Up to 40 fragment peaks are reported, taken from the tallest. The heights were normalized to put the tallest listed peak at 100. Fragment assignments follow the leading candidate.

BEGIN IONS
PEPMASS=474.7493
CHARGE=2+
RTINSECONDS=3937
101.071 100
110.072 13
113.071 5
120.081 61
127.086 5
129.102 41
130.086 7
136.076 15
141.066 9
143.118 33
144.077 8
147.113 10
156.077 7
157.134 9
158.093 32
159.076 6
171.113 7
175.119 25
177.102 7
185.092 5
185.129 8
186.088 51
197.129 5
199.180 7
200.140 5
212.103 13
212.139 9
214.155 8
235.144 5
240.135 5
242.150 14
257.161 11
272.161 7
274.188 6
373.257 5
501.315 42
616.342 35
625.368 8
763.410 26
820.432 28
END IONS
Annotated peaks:
y1: 175.119
y2: 274.188
y3: 373.257
y5: 501.315
y6: 616.342
y7: 763.410
y8: 820.432
b2: 186.088
y2-NH3: 257.161
a1: 101.071
a2: 158.093
internal-AV-CO: 143.118
internal-AV: 171.113
F immonium: 120.081
Peptide candidates:
1) (+57.02)-AGFDGAVVR (fairly high)
Chemical formula: C41H65N13O13 | Theoretical neutral mass: 947.4825 Da | From protein: Three prime repair exonuclease 2 (TREX2, Q9BQ50) | Protein positions: 91-99 | Species: Homo sapiens

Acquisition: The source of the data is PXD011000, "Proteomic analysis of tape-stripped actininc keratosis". Sampled organism(s): Homo sapiens. The sample: material: skin stratum corneum (tape strip); clinical group: actinic keratosis lesion. Digestion protease: trypsin. These are HCD spectra acquired on Q Exactive.